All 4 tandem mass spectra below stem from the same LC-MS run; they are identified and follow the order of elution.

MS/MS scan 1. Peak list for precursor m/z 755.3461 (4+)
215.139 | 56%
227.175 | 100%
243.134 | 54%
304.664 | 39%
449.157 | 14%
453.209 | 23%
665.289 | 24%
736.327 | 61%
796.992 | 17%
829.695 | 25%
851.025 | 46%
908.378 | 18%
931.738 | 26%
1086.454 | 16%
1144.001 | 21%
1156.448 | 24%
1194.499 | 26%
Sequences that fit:
#1 LLLEYTDSSYEEKKYTM(+15.99)GDAPDYDR	high
Share of listed intensity explained: 61% | Measured neutral mass: 3017.355 Da
Annotation:
215.139 | 56% (internal LE-CO)
227.175 | 100% (b2)
243.134 | 54% (internal LE)
304.664 | 39% (?)
449.157 | 14% (?)
453.209 | 23% (y3)
665.289 | 24% (y5)
736.327 | 61% (y6)
796.992 | 17% (?)
829.695 | 25% (?)
851.025 | 46% (?)
908.378 | 18% (y8)
931.738 | 26% (?)
1086.454 | 16% (?)
1144.001 | 21% (?)
1156.448 | 24% (y10)
1194.499 | 26% (?)

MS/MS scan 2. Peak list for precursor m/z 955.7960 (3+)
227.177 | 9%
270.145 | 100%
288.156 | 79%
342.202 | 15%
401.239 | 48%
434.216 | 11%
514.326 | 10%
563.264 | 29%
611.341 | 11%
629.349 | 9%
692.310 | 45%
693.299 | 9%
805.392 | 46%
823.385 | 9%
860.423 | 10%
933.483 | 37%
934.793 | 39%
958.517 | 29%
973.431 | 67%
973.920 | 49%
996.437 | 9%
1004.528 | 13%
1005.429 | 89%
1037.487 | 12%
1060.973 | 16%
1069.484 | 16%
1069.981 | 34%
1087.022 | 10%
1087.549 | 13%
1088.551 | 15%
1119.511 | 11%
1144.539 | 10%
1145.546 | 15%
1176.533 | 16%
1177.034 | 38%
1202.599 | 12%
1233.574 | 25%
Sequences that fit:
#1 SSILLDVKPWDDETDM(+15.99)AKLEEC(+57.02)VR	high
Share of listed intensity explained: 77% | Measured neutral mass: 2864.366 Da
Annotation:
227.177 | 9% (internal IL)
270.145 | 100% (b3-H2O)
288.156 | 79% (b3)
342.202 | 15% (internal LLD)
401.239 | 48% (b4)
434.216 | 11% (y3)
514.326 | 10% (b5)
563.264 | 29% (y4)
611.341 | 11% (b6-H2O)
629.349 | 9% (b6)
692.310 | 45% (y5)
693.299 | 9% (?)
805.392 | 46% (y6)
823.385 | 9% (?)
860.423 | 10% (?)
933.483 | 37% (y7)
934.793 | 39% (?)
958.517 | 29% (?)
973.431 | 67% (y16-CH4SO++)
973.920 | 49% (?)
996.437 | 9% (y16-H2O++)
1004.528 | 13% (y8)
1005.429 | 89% (y16++)
1037.487 | 12% (y17-CH4SO++)
1060.973 | 16% (y17-NH3++)
1069.484 | 16% (y17++)
1069.981 | 34% (y17++ isotope)
1087.022 | 10% (?)
1087.549 | 13% (b19++)
1088.551 | 15% (?)
1119.511 | 11% (?)
1144.539 | 10% (y19-CH4SO++)
1145.546 | 15% (?)
1176.533 | 16% (y19++)
1177.034 | 38% (y19++ isotope)
1202.599 | 12% (?)
1233.574 | 25% (?)

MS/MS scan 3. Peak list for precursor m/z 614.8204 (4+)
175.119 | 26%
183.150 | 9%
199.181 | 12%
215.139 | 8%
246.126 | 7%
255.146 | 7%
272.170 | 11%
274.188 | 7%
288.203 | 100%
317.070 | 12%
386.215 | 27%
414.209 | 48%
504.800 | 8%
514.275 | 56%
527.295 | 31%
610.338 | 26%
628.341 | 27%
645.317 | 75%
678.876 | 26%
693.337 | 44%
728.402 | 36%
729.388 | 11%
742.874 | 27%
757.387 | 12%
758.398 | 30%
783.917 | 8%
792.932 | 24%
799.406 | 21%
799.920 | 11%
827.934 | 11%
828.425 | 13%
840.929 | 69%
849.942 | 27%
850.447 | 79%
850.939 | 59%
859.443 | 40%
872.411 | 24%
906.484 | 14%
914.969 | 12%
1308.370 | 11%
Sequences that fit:
#1 RAGELTEDEVERVITIMQNPR	very high
Share of listed intensity explained: 76% | Measured neutral mass: 2455.252 Da
Annotation:
175.119 | 26% (y1)
183.150 | 9% (?)
199.181 | 12% (?)
215.139 | 8% (internal LT)
246.126 | 7% (?)
255.146 | 7% (y2-NH3)
272.170 | 11% (y2)
274.188 | 7% (?)
288.203 | 100% (?)
317.070 | 12% (?)
386.215 | 27% (y3)
414.209 | 48% (b4)
504.800 | 8% (?)
514.275 | 56% (y4)
527.295 | 31% (b5)
610.338 | 26% (b6-H2O)
628.341 | 27% (b6)
645.317 | 75% (y5)
678.876 | 26% (y11++)
693.337 | 44% (b12++)
728.402 | 36% (y12++)
729.388 | 11% (a7)
742.874 | 27% (b13++)
757.387 | 12% (b7)
758.398 | 30% (y6)
783.917 | 8% (y13-H2O++)
792.932 | 24% (y13++)
799.406 | 21% (b14++)
799.920 | 11% (?)
827.934 | 11% (?)
828.425 | 13% (?)
840.929 | 69% (b15-H2O++)
849.942 | 27% (b15++)
850.447 | 79% (y14++)
850.939 | 59% (?)
859.443 | 40% (y7)
872.411 | 24% (b8)
906.484 | 14% (b16++)
914.969 | 12% (y15++)
1308.370 | 11% (?)

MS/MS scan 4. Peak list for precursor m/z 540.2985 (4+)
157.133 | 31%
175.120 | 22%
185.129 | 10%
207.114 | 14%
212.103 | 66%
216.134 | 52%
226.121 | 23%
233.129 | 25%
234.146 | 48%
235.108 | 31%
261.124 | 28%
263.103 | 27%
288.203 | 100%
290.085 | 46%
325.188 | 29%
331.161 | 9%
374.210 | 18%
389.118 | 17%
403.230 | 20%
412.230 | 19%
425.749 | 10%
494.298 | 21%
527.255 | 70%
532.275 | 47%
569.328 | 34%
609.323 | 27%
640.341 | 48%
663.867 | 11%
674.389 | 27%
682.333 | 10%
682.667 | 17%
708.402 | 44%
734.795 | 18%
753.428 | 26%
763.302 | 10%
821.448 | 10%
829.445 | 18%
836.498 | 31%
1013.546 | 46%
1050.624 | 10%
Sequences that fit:
#1 FKLGLDFPNLPYLIDGAHK	high
Share of listed intensity explained: 25% | Measured neutral mass: 2157.165 Da
Annotation:
157.133 | 31% (?)
175.120 | 22% (?)
185.129 | 10% (?)
207.114 | 14% (?)
212.103 | 66% (?)
216.134 | 52% (?)
226.121 | 23% (?)
233.129 | 25% (?)
234.146 | 48% (?)
235.108 | 31% (?)
261.124 | 28% (?)
263.103 | 27% (?)
288.203 | 100% (?)
290.085 | 46% (?)
325.188 | 29% (internal PNL)
331.161 | 9% (?)
374.210 | 18% (internal LPY)
389.118 | 17% (?)
403.230 | 20% (?)
412.230 | 19% (y4)
425.749 | 10% (?)
494.298 | 21% (?)
527.255 | 70% (y5)
532.275 | 47% (?)
569.328 | 34% (?)
609.323 | 27% (?)
640.341 | 48% (y6)
663.867 | 11% (?)
674.389 | 27% (b6)
682.333 | 10% (?)
682.667 | 17% (?)
708.402 | 44% (?)
734.795 | 18% (?)
753.428 | 26% (y7)
763.302 | 10% (?)
821.448 | 10% (b7)
829.445 | 18% (?)
836.498 | 31% (?)
1013.546 | 46% (y9)
1050.624 | 10% (?)

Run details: Sample: Homo sapiens. GST pull-down from cell lysates; proteins reduced, alkylated and trypsin-digested overnight; peptides desalted and analysed by nanoLC-MS/MS on Easy nLC 1000 coupled to Q Exactive HF. Recorded for this sample: material: cell lysate GST pull-down; extract: GST affinity purification, tryptic peptides. The protein sample was treated with trypsin for digestion. The peptide ions were fragmented by HCD.